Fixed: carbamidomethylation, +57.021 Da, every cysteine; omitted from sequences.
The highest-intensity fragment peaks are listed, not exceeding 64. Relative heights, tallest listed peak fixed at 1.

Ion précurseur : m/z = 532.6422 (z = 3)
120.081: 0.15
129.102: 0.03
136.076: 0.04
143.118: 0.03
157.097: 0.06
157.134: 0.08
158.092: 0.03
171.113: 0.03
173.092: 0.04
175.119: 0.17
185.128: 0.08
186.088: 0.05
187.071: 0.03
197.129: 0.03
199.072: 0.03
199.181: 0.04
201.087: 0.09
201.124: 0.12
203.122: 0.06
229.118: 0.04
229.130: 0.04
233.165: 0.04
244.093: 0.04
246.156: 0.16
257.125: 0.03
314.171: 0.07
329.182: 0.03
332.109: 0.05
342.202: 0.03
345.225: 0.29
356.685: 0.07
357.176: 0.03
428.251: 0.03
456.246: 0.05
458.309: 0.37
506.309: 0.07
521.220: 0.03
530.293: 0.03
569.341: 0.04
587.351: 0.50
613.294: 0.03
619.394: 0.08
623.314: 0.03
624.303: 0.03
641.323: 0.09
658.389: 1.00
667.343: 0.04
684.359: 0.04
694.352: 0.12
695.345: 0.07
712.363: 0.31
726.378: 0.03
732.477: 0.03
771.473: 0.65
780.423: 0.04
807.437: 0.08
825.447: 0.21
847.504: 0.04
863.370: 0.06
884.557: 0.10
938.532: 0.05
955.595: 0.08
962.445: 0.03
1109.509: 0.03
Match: VGEGLGQALLAELVAR, 0.99
Chemical formula: C70H122N20O22
Intensity explained: 79%
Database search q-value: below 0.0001
Observed mass: 1594.905 Da
Peak annotations: 129.102 a2 | 143.118 int(GL-CO) | 157.097 b2 | 157.134 int(AL-CO) | 158.092 y1-NH3 | 171.113 int(GL) | 173.092 int(AE-CO) | 175.119 y1 | 185.128 int(AL) | 186.088 int(GQ) | 187.071 int(GE) | 201.087 int(AE) | 229.130 y2-NH3 | 244.093 int(GEG) | 246.156 y2 | 257.125 int(GQA) | 314.171 int(LAE) | 342.202 int(ELV) | 345.225 y3 | 357.176 int(GEGL) | 428.251 a5 | 456.246 b5 | 458.309 y4 | 569.341 y5-H2O | 587.351 y5 | 623.314 b7-H2O | 624.303 b7-NH3 | 641.323 b7 | 658.389 y6 | 694.352 b8-H2O | 712.363 b8 | 771.473 y7 | 807.437 b9-H2O | 825.447 b9 | 884.557 y8 | 938.532 b10 | 955.595 y9

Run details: Sample from Cupriavidus necator H16. Conditions of this sample: strain: H16 (DSM 428); genome: GCA_000009285.2; material: whole cells; setting: chemostat steady state; medium: minimal medium, ammonium limitation (fructose carbon source); dilution rate: 0.20 per hour. Digest: trypsin. Fragmentation: HCD; instrument: Q Exactive HF.